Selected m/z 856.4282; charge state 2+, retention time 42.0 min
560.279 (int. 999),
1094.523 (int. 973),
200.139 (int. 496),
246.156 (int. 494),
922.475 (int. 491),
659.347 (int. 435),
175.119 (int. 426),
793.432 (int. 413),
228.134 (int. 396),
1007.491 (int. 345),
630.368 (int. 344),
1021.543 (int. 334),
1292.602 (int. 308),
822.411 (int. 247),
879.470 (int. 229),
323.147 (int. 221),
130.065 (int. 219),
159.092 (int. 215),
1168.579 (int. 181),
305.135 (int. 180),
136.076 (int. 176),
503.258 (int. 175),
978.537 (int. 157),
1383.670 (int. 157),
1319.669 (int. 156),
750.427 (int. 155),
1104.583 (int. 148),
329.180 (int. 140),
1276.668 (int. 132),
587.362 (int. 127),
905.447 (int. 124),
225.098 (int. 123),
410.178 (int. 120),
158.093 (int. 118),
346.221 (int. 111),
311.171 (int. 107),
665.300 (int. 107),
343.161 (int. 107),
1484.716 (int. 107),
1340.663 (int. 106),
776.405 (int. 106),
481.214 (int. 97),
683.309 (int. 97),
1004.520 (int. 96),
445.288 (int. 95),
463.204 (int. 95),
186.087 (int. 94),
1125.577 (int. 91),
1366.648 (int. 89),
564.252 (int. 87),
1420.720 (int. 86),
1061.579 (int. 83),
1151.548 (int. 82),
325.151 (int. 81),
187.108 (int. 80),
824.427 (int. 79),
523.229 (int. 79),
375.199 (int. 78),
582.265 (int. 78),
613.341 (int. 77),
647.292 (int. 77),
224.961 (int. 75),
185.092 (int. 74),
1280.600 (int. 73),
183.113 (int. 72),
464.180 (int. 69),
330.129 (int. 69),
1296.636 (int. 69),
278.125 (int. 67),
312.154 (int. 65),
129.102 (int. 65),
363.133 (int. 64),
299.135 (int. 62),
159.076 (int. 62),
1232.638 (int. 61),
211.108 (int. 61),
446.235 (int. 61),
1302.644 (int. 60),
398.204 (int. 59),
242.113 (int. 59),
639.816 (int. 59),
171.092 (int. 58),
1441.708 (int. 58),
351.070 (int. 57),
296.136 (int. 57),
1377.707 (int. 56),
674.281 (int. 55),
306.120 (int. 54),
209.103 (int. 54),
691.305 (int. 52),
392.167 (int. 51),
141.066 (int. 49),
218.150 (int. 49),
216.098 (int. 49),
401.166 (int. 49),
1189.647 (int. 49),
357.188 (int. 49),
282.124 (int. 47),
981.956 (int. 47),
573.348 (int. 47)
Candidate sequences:
  NLTSQM(+15.99)VEYGQVK(+43.01)R | 90%
Molecular formula: C71H118N22O25S
Calculated monoisotopic mass: 1710.8359 Da
Precursor neutral mass: 1710.842 Da
What each peak is:
- 136.08: imm Y
- 158.09: y1-NH3
- 175.12: y1
- 200.14: a2
- 211.11: b2-NH3
- 228.13: b2
- 311.17: b3-H2O
- 312.15: b3-NH3
- 329.18: b3
- 346.22: y2
- 363.13: SQM(+15.99) internal
- 398.20: b4-H2O
- 445.29: y3
- 464.18: TSQM(+15.99) internal
- 573.35: y4
- 613.34: y5-NH3
- 630.37: y5
- 639.82: y10-H2O++
- 674.28: b6-NH3
- 691.31: b6
- 776.41: y6-NH3
- 793.43: y6
- 824.43: parent-CH4SO++
- 905.45: y7-NH3
- 922.48: y7
- 1004.52: y8-NH3
- 1021.54: y8
- 1104.58: y9-CH4SO
- 1151.55: y9-NH3
- 1168.58: y9
- 1232.64: y10-CH4SO
- 1296.64: y10
- 1319.67: y11-CH4SO
- 1383.67: y11
- 1420.72: y12-CH4SO
- 1484.72: y12

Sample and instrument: Peptides were generated by digestion with trypsin. These are HCD spectra acquired on Q Exactive HF.